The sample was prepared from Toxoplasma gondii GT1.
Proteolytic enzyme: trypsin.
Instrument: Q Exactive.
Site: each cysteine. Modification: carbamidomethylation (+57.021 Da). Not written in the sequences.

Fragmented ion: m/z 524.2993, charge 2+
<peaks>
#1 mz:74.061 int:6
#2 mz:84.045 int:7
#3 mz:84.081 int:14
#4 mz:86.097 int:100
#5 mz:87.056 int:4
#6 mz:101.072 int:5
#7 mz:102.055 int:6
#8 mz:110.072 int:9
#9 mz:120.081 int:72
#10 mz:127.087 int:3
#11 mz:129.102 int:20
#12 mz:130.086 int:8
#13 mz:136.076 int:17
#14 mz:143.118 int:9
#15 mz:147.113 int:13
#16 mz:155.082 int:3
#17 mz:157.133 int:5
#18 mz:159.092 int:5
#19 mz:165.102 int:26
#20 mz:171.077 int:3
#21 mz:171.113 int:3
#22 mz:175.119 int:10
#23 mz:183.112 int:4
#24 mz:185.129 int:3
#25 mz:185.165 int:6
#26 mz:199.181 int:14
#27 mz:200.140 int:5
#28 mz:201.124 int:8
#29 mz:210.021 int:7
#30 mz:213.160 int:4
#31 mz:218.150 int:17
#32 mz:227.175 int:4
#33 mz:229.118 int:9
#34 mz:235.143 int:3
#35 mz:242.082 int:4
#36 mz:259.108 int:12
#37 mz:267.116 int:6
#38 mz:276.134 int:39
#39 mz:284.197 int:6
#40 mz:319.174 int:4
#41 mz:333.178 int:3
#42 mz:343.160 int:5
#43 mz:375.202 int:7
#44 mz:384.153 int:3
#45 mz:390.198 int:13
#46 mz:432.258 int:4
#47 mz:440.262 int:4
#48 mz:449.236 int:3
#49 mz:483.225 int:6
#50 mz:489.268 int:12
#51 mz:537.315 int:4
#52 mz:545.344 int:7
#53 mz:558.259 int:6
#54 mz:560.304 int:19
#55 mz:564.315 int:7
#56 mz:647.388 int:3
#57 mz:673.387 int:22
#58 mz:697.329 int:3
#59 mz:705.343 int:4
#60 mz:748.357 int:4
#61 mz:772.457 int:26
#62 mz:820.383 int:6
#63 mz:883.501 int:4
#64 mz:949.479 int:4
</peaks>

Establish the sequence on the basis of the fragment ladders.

Charge 2+ and m/z 524.2993 put the neutral mass of the precursor at 1046.584 Da.

The y ladder begins at 19.018 (water plus a proton) and is read from the C-terminus:
y1 147.113: +128.095 = K
y2 218.150: +71.037 = A
y3 333.178: +115.028 = D
y4 390.198: +57.020 = G
y5 489.268: +99.070 = V
y6 560.304: +71.036 = A
y7 673.387: +113.083 = L/I
y8 772.457: +99.070 = V
From the final y ion to the whole peptide (MH+): 275.13 = tentatively F + Q, or K + M(+15.99), order unknown

For the b series, read from the N-terminus and start from a proton (1.007):
b2 276.134: +275.127 = tentatively F + Q, or K + M(+15.99), order unknown
b3 375.202: +99.068 = V

These steps get as far as {275.127}VLAVGDAK, leaving the gaps open. Mass does not tell L from I, so L stands for either.

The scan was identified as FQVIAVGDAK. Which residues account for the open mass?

FQ accounts for the 275.127 gap (calc. 275.127).
Its calculated mass is 1046.576 Da, and the precursor gives 1046.584.

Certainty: 0.99
Peaks accounted for:
84.045	immonium Q-17
84.081	immonium K-17
86.097	immonium L/I
101.072	immonium Q
120.081	immonium F
129.102	y_1-18
130.086	y_1-17
143.118	internal-AV-28
147.113	y_1
157.133	internal-IA-28
171.113	internal-AV
185.129	internal-IA
185.165	internal-VI-28
200.140	y_2-18
201.124	y_2-17
213.160	internal-VI
218.150	y_2
259.108	b_2-17
276.134	b_2
284.197	internal-VIA
333.178	y_3
343.160	internal-AVGD
375.202	b_3
390.198	y_4
489.268	y_5
560.304	y_6
673.387	y_7
772.457	y_8